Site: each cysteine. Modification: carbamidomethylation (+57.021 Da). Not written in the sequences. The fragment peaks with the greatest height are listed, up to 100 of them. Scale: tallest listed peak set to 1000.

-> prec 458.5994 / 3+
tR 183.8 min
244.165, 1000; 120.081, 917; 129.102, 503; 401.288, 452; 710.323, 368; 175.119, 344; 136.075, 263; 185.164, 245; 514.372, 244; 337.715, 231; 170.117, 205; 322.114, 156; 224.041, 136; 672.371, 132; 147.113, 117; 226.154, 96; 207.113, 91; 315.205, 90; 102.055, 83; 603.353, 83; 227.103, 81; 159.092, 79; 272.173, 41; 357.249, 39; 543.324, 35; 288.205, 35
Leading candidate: LVKDFVEWLPK, probability 0.99
Formula: C68H104N14O16 | Theoretical neutral mass: 1372.7755 Da | Precursor mass error: +0.7 ppm | Cleavages seen: 6 of 10 | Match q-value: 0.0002 | Taxon: Pseudomonas putida | Observed mass: 1372.776 Da | Residues whose order the peaks leave open: L1-F5
Fragment assignments: immonium E 102.06 | immonium F 120.08 | y1-H2O 129.10 | y1 147.11 | immonium W 159.09 | a2 185.16 | y2-H2O 226.15 | y2 244.17 | y3 357.25 | y4 543.32 | b5 603.35 | y5 672.37

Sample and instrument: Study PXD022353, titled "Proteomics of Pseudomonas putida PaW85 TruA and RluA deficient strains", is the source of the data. This sample is of Pseudomonas putida KT2440 origin. Experimental condition: strain: PaW85 (KT2440 isogenic); material: whole cells; genotype: wild type; medium: M9 glucose + casamino acids; time: mid-log phase. Peptides were produced with trypsin as the protease. Recorded on LTQ Orbitrap XL.